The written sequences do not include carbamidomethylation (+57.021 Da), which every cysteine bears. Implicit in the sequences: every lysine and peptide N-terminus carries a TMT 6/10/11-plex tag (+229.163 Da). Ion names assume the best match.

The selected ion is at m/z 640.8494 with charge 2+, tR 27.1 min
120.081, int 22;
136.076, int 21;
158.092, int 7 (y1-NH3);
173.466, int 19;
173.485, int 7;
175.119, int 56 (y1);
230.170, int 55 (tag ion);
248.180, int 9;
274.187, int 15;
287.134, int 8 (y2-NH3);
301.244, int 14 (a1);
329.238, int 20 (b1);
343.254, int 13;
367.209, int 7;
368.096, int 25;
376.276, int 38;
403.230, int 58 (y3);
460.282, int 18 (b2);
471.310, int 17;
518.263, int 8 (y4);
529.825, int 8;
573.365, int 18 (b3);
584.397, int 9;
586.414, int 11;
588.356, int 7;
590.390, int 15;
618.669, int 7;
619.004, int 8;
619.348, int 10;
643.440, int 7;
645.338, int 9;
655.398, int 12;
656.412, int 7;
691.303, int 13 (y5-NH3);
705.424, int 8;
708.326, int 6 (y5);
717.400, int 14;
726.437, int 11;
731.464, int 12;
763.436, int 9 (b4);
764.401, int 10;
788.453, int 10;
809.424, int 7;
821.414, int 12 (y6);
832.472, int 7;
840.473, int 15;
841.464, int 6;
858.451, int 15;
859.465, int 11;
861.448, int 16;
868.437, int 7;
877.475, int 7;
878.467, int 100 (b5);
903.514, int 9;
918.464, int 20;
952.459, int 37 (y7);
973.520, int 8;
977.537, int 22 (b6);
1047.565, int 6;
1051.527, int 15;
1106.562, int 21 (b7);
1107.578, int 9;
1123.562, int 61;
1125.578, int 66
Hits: {"VMLW[Trp->Kynurenin]DVER": "highly likely"}
Share of listed intensity explained: 43%
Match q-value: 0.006
From protein: Ion transport domain-containing protein (CHLRE_10g434600v5, A0A2K3DA34)
Location: 423-430
Protein's organism: Chlamydomonas reinhardtii
Residues whose order the peaks leave open: none

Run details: This one is from Chlamydomonas reinhardtii. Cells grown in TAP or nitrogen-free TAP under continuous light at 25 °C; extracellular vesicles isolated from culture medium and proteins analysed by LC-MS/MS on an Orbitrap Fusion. Sample details: material: extracellular vesicles from culture medium. Digested with trypsin. Which instrument and fragmentation? Orbitrap Fusion and HCD.